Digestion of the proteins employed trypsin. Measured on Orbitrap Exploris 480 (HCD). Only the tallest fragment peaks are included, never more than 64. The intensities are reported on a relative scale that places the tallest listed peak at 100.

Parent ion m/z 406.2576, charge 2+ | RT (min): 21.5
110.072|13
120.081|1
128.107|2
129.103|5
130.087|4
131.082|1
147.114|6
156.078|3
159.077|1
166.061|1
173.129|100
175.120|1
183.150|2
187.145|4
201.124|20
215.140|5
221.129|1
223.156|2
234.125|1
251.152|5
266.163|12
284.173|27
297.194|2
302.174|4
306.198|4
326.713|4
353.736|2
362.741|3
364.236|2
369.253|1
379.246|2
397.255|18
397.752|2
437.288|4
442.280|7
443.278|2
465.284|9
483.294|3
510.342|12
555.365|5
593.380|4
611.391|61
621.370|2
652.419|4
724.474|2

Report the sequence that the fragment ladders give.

The precursor ion at m/z 406.2576 carries charge 2+, so its neutral mass is 810.501 Da.

y series, read from the C-terminus, beginning at water plus a proton (19.018):
y1 147.114: +128.096 = K
y2 284.173: +137.059 = H
y3 397.255: +113.082 = L/I
y4 510.342: +113.087 = L/I
y5 611.391: +101.049 = T
y6 724.474: +113.083 = L/I
Subtract the last y ion from the whole peptide (MH+): 87.03 = S

b series (read from the N-terminus; start 1.007, a proton):
b2 201.124: +200.117 = a mass that would fit L/I + S, or T + V
b3 302.174: +101.050 = T

Match: SLTLIHK, calculated mass 810.496 Da. The mass differences alone cannot distinguish L from I.

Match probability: 99%
Peak identities:
110.07: H immonium
129.10: y1-H2O
130.09: y1-NH3
147.11: y1
173.13: a2
187.15: int. LT-CO
201.12: b2
215.14: int. LT
223.16: int. IH-CO
251.15: int. IH
266.16: y2-H2O
284.17: y2
297.19: y5-H2O²⁺
302.17: b3
306.20: y5²⁺
353.74: y6-H2O²⁺
362.74: y6²⁺
364.24: int. LIH
379.25: y3-H2O
397.26: y3
465.28: int. TLIH
510.34: y4
593.38: y5-H2O
611.39: y5
724.47: y6